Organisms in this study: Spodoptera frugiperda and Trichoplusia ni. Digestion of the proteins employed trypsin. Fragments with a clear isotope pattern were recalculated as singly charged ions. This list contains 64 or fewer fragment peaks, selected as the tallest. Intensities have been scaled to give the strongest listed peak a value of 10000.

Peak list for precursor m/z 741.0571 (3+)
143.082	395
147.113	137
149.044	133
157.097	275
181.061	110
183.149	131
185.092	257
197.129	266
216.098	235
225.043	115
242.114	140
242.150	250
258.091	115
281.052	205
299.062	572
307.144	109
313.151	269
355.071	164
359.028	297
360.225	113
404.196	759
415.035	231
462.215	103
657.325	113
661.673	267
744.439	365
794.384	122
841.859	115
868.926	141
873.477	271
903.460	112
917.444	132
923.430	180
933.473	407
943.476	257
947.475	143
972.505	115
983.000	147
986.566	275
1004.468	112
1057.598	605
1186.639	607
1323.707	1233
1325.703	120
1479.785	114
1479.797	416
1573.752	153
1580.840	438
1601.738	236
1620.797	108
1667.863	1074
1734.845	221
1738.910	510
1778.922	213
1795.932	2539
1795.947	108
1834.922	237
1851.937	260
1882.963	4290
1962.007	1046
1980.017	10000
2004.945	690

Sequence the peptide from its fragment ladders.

The precursor appears at m/z 741.0571 with charge 3+; its neutral mass is 2220.149 Da.

We read the y series from the C-terminus, starting from water plus a proton (19.018):
y1 147.113: +128.095 = K
y3 360.225: +213.112 = possibly G + R, or N + V (order not shown)
y? 744.439: +384.214 = a gap, left open
y? 873.477: +129.038 = E
y? 986.566: +113.089 = L/I
y? 1057.598: +71.032 = A
y? 1186.639: +129.041 = E
y? 1323.707: +137.068 = H
y? 1479.797: +156.090 = possibly R, or G + V (order not shown)
y? 1580.840: +101.043 = T
y? 1667.863: +87.023 = S
y? 1738.910: +71.047 = A
y? 1795.932: +57.022 = G
y? 1882.963: +87.031 = S
y? 1980.017: +97.054 = P
The gap from the last y ion to the whole peptide (MH+) is 241.14, which corresponds to possibly L/I + Q (order not shown)

In the b series, reading runs from the N-terminus and begins at a proton (1.007):
b2 143.082: +142.075 = maybe A + A
b3 242.150: +99.068 = V

Combined: [142.075 Da]VPSGAST[156.090 Da]HEALE[384.214 Da][213.112 Da]K. These steps give only the mass of each gap. Any L could be I.

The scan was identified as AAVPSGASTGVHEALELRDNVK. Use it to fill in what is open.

AA weighs 142.074, for the gap of 142.075.
GV weighs 156.090, for the gap of 156.090.
LRD weighs 384.212, for the gap of 384.214.
NV weighs 213.111, for the gap of 213.112.
Peptide mass: 2220.150 Da (calculated).

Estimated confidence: 0.99
What each peak is: 143.082 b2, 147.113 y1, 157.097 int(GV), 185.092 int(PS), 197.129 int(VP), 216.098 int(SGA), 242.114 int(PSG), 242.150 b3, 313.151 int(PSGA), 360.225 y3, 744.439 y6, 873.477 y7, 933.473 y18-NH3(2+), 986.566 y8, 1057.598 y9, 1186.639 y10, 1323.707 y11, 1479.797 y13, 1580.840 y14, 1667.863 y15, 1738.910 y16, 1778.922 y17-NH3, 1795.932 y17, 1882.963 y18, 1962.007 y19-H2O, 1980.017 y19